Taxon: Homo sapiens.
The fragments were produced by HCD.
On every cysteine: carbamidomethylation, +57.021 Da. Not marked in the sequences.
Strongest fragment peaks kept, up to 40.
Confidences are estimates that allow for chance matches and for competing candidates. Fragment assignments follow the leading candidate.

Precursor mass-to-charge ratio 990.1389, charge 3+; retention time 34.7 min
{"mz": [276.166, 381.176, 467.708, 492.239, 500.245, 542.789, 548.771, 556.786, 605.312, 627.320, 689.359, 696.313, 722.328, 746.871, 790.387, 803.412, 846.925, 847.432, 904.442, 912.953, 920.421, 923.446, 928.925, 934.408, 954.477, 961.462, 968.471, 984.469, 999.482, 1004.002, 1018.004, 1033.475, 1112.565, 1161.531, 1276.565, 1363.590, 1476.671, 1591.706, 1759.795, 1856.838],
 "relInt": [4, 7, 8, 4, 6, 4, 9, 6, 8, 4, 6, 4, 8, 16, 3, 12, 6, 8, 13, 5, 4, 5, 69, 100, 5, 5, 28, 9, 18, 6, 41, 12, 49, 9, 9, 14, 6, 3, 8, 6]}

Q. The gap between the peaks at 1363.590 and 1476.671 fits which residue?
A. Here the gap is 113.081, a match for leucine or isoleucine (L/I) with its residue mass of 113.084.

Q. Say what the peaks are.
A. y8 = 934.408 | y17^2+ = 928.925 | b10 = 1112.565 | b19^2+ = 1018.004 | b18^2+ = 968.471 | b9 = 999.482 | b14^2+ = 746.871 | y12 = 1363.590 | b17^2+ = 904.442 | b15^2+ = 803.412 | y9 = 1033.475 | y10 = 1161.531 | precursor-17^3+ = 984.469 | y11 = 1276.565 | y8^2+ = 467.708 | b16^2+ 13C = 847.432 | b11^2+ = 605.312 | y16 = 1759.795 | y6 = 722.328 | internal PPAD = 381.176 | b13^2+ = 689.359 | b10^2+ = 556.786 | y17 = 1856.838 | b16^2+ = 846.925 | y13 = 1476.671 | b9^2+ = 500.245 | y4 = 492.239 | b6 = 627.320 | y17-17^2+ = 920.421 | y2 = 276.166 | y14 = 1591.706

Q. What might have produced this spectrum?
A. GREGVQKEDIPPADLSDQVPDTESETR - very high